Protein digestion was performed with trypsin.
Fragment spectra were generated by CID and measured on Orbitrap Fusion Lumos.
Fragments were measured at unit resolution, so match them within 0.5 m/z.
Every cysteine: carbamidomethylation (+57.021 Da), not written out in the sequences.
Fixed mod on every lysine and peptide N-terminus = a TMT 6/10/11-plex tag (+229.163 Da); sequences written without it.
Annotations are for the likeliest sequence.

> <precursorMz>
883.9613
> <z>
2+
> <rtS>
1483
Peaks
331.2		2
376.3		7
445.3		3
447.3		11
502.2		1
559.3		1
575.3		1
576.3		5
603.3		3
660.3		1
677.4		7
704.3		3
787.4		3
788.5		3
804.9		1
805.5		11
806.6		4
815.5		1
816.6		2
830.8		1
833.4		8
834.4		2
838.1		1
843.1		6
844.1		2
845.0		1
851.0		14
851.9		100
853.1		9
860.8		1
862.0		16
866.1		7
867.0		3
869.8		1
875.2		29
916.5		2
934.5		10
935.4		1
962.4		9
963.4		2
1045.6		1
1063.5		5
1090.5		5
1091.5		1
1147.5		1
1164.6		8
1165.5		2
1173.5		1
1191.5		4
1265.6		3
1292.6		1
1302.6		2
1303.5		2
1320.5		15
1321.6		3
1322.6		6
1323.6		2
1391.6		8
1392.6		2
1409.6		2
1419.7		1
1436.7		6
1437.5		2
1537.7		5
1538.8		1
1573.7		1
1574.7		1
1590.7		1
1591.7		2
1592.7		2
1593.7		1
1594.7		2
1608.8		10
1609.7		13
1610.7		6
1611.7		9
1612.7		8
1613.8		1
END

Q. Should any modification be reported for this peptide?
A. The answer is no.

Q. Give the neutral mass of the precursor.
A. Computed: 1765.908 Da. Method: (m/z − 1.00728) × 2.

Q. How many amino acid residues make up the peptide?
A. A total of 12 residues.

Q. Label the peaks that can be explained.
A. 376.3 y1 +K | 447.3 y2 +A | 576.3 y3 +E | 677.4 y4 +T | 805.5 y5 +Q | 934.5 y6 +E | 1063.5 y7 +E | 1164.6 y8 +T | 1265.6 y9 +T | 1322.6 y10 +G | 1436.7 y11 +N | 445.3 b2 +TN | 603.3 b4 +GT | 704.3 b5 +T | 833.4 b6 +E | 962.4 b7 +E | 1090.5 b8 +Q | 1191.5 b9 +T | 1320.5 b10 +E | 1391.6 b11 +A | 787.4 y5-H2O | 788.5 y5-NH3 | 916.5 y6-H2O | 1302.6 b10-H2O | 875.2 p-H2O++ | 806.6 y5 13C | 834.4 b6 13C | 935.4 y6 13C | 963.4 b7 13C | 1091.5 b8 13C | 1165.5 y8 13C | 1321.6 b10 13C | 1323.6 y10 13C | 1392.6 b11 13C | 1437.5 y11 13C

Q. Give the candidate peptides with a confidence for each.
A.
1) TNGTTEEQTEAK (secure)